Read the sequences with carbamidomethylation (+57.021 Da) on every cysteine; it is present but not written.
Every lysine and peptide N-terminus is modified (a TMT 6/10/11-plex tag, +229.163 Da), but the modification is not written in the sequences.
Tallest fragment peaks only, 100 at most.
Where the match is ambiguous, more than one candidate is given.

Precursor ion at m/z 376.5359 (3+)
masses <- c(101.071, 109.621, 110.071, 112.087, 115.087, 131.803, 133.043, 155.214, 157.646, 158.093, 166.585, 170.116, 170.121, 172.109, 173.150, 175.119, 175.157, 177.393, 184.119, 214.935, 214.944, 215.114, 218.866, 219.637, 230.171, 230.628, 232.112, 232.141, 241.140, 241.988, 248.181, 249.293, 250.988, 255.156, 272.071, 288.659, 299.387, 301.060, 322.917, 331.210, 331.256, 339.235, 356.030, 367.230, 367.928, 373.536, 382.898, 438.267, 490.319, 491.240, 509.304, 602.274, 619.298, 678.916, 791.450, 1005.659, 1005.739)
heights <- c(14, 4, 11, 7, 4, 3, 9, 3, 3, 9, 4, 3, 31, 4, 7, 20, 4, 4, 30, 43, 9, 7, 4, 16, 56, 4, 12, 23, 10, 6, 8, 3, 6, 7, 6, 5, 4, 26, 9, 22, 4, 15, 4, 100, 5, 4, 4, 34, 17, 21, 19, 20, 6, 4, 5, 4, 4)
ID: HAAQCVGR
P(correct): 99%
Modified residues: only the fixed ones
Formula: C43[13C]4H79N16[15N]O13S
Theoretical neutral mass: 1126.5869 Da
Precursor error: -0.9 ppm
Matched intensity: 61%
Bonds covered: 7 of 7
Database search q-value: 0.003
Source protein: General transcription and DNA repair factor IIH helicase subunit XPD (ERCC2, P18074)
Location: 659-666
Species: Homo sapiens
Precursor neutral mass: 1126.586 Da
Matched peaks:
y1 175.119
y2 232.141
y3 331.210
y4 491.240
y5 619.298
b1 367.230
b1++ 184.119
b2 438.267
b2++ 219.637
b3 509.304
b3++ 255.156
y1-NH3 158.093
y2-NH3 215.114
y5-NH3 602.274
a1 339.235
imm. Q 101.071
imm. H 110.071
imm. R-NH3 112.087
imm. C(cam) 133.043
cleaved tag 230.171

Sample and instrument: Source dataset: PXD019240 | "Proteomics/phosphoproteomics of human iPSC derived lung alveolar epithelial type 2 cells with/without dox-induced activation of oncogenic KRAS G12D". Sample organism: Homo sapiens. The sample was digested using trypsin. Run on Q Exactive HF-X. Note that fragments of known charge are reported as if singly charged.